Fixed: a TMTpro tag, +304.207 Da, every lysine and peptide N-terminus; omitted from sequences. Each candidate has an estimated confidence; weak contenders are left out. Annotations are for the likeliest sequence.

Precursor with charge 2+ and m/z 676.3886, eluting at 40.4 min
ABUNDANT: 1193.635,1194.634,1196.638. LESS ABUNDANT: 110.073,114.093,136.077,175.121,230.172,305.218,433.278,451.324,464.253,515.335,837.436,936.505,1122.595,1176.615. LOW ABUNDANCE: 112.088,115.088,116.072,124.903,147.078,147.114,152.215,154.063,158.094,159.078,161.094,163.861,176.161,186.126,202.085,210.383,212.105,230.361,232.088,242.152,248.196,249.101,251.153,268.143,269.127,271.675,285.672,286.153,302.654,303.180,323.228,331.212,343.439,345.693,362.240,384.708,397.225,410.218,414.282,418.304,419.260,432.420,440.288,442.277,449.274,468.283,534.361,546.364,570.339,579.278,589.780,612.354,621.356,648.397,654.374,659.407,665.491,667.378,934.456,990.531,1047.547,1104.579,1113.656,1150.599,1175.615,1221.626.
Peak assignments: 175.12 [y1], 303.18 [y2], 515.34 [y4], 990.53 [y9], 362.24 [b1], 449.27 [b2], 621.36 [b4], 837.44 [b6], 936.51 [b7], 158.09 [y1-NH3], 286.15 [y2-NH3], 667.38 [prec-H2O^2+], 112.09 [imm. R-NH3], 305.22 [tag ion]
Proposed peptides: {"GSTASQ(+0.98)VLQR": "fair"}

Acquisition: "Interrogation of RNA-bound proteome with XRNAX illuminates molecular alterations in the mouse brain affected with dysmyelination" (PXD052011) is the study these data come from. Derived from Mus musculus. Conditions of this sample: material: whole brain. Proteins were subjected to digestion with trypsin. The fragmentation method was HCD, and the measurements were made on Q Exactive HF-X.